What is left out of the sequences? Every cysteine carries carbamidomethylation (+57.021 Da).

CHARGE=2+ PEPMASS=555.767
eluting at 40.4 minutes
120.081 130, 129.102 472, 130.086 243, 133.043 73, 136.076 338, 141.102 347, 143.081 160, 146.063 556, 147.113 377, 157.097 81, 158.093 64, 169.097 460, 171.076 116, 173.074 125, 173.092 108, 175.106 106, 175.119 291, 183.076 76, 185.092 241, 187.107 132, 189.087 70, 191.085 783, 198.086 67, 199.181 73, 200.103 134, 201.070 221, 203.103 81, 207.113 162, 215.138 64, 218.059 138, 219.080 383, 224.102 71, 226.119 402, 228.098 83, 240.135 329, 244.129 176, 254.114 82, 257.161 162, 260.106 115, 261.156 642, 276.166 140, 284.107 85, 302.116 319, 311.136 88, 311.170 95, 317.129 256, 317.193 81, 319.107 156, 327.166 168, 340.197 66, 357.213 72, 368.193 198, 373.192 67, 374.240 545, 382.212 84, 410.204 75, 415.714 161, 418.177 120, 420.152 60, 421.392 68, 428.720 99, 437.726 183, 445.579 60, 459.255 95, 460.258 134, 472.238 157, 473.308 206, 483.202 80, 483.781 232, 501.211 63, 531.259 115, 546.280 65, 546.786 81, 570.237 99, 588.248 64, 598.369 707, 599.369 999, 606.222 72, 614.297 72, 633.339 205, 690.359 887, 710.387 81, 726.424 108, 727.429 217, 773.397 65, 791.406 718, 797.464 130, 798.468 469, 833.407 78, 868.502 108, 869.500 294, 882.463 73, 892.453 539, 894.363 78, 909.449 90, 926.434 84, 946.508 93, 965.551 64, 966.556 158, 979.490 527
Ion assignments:
y1 +K 147.113
y2 +N 261.156
y3 +L 374.240
y4 +V 473.308
y5 +C 633.339
y6 +G 690.359
y7 +T 791.406
y8 +T 892.453
y9 +S 979.490
b2 +MS 219.080
y1-H2O 129.102
y1-NH3 130.086
y2-NH3 244.129
y3-NH3 357.213
y7-H2O 773.397
y8-H2O++ 437.726
b2-H2O 201.070
b3-H2O 302.116
a2 191.085
GCV internal 317.129
TGC internal 319.107
CVL internal 373.192
TGCV internal 418.177
TTGC internal 420.152
immonium C(cam) 133.043
Putative peptide: MSTTGCVLNK
Certainty: near certain
Theoretical neutral mass: 1109.5209 Da
Cleavages seen: 9 of 9
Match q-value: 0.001
Protein's organism: Homo sapiens
Measured neutral mass: 1109.519 Da
Termini: one end was not made by the enzyme

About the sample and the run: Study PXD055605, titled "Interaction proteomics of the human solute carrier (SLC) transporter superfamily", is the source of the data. Biological source: Homo sapiens. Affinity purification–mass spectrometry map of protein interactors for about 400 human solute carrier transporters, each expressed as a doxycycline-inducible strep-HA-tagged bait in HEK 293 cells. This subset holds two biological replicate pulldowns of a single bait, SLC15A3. The sample: strain: HEK 293 Jump In T-REx; material: cells; genotype: overexpression of strep-HA-tagged SLC15A3; treatment: doxycycline induction; dose: 1 µg/mL doxycycline; time: 24 h induction; medium: high-glucose DMEM with 10% FBS; extract: StrepTactin affinity purification. The protease used was trypsin. Instrument and fragmentation method: Q Exactive, HCD.